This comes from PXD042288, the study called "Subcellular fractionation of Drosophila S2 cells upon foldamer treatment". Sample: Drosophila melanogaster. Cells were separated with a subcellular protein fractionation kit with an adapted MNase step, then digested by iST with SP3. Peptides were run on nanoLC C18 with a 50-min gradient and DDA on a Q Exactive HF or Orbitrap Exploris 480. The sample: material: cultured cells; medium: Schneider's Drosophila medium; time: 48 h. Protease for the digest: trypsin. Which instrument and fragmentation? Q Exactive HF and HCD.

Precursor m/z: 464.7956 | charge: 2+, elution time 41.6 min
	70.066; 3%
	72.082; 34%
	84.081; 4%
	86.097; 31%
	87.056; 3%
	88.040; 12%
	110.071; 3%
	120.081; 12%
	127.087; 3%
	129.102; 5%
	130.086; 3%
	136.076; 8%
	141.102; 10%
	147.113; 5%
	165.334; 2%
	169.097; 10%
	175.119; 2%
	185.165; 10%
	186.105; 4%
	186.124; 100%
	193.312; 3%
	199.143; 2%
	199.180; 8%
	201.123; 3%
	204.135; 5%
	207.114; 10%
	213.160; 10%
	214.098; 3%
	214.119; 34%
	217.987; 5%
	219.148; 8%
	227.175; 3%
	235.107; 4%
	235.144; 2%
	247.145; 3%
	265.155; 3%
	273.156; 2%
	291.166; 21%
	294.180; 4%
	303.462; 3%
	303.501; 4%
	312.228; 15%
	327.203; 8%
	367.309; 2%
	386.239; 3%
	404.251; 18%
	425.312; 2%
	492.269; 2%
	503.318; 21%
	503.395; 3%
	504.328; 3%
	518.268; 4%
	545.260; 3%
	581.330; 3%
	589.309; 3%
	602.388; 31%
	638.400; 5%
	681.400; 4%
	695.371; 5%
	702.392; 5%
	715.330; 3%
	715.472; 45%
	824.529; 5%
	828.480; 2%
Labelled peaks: 147.113 is y1, 204.135 is y2, 291.166 is y3, 404.251 is y4, 503.318 is y5, 602.388 is y6, 715.472 is y7, 214.119 is b2, 327.203 is b3, 129.102 is y1-H2O, 130.086 is y1-NH3, 273.156 is y3-H2O, 386.239 is y4-H2O, 87.056 is a1, 186.124 is a2, 185.165 is internal VI-CO, 199.143 is internal VV, 201.123 is internal LS, 213.160 is internal VI, 312.228 is internal VIV, 425.312 is internal IVVL, 72.082 is V immonium, 84.081 is K-NH3 immonium, 86.097 is L/I immonium
Putative IDs:
1. NVIVVLSGK, very strong
Precursor error: +1.4 ppm | Matched intensity: 69% | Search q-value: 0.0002 | Measured neutral mass: 927.577 Da